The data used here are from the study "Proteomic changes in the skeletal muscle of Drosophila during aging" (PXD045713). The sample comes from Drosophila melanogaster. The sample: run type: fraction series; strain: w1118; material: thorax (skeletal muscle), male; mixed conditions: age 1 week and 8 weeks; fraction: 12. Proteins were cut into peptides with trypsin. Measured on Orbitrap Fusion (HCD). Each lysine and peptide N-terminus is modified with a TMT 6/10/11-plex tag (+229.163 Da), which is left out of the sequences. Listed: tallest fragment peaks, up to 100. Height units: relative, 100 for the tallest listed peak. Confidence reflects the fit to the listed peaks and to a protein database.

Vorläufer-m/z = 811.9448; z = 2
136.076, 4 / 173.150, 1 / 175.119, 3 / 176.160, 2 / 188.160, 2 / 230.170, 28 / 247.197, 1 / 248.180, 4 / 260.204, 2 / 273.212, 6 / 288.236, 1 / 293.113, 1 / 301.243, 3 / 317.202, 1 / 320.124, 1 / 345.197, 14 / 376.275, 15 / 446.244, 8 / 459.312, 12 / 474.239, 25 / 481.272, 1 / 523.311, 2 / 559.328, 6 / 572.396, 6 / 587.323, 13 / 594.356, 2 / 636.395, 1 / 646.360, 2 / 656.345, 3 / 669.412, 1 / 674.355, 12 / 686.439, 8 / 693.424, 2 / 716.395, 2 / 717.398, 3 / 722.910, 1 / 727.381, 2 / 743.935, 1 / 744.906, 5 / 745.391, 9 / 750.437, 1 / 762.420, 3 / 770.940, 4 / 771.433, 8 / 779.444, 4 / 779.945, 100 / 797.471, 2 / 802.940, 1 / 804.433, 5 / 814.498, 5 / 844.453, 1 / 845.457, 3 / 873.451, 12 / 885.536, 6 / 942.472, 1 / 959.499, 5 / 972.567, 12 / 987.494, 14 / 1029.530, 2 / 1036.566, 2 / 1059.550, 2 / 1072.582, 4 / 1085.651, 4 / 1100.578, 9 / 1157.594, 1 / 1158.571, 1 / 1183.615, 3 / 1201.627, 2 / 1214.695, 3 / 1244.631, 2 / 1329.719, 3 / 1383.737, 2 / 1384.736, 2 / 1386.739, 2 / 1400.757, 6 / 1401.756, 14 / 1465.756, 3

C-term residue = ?
Lysine (K).

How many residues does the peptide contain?
Peptide length = 10 residues.

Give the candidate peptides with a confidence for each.
DEISAQNLM[+15.9949]K - very strong, 99%

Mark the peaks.
whole tag (230.170) | a1 (317.202) | b1 (345.197) | y1 (376.275) | a2 (446.244) | y2-CH4SO (459.312) | b2 (474.239) | y2 (523.311) | a3 (559.328) | y3-CH4SO (572.396) | b3 (587.323) | y3 (636.395) | a4 (646.360) | b4-H2O (656.345) | b4 (674.355) | y4-CH4SO (686.439) | a5 (717.398) | b5-H2O (727.381) | b5 (745.391) | y4 (750.437) | parent-CH4SO++ (779.945) | parent-H2O++ (802.940) | y5-CH4SO (814.498) | a6 (845.457) | b6 (873.451) | y6-CH4SO (885.536) | a7 (959.499) | y7-CH4SO (972.567) | b7 (987.494) | y7 (1036.566) | a8 (1072.582) | y8-CH4SO (1085.651) | b8 (1100.578) | b9-CH4SO (1183.615) | y9-CH4SO (1214.695)